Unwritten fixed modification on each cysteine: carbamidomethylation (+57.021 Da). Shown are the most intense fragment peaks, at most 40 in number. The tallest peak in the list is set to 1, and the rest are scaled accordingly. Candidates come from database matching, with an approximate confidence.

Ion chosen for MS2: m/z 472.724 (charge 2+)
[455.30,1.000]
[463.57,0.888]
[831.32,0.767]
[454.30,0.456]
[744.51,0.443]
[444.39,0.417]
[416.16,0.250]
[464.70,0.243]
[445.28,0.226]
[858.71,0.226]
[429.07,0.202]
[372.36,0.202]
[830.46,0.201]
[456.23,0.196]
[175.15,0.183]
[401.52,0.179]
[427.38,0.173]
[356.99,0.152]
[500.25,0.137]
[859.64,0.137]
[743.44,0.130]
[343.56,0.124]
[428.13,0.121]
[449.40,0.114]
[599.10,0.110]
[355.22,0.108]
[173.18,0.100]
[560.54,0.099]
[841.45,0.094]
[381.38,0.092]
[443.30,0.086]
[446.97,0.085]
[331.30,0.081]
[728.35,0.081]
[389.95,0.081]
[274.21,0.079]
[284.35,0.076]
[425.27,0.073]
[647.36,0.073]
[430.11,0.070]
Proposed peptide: ISN(-nh3)SDNGVR
Posterior probability: 0.75
Neutral mass: 943.433 Da
What each peak is: 173.18 a2, 175.15 y1, 274.21 y2, 331.30 y3, 416.16 y8^2, 445.28 y4, 463.57 p-H2O^2, 500.25 b5, 647.36 y6, 744.51 y7, 831.32 y8

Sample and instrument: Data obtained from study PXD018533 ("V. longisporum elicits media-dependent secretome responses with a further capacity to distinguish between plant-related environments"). Derived from Verticillium longisporum. The sample: strain: Vl43; material: culture supernatant (exoproteome); medium: simulated xylem medium; time: 4 days in test medium after 4 days pre-culture. Digestion: trypsin. Data were collected with CID fragmentation on LTQ Orbitrap Velos. Fragment tolerance: 0.5 m/z.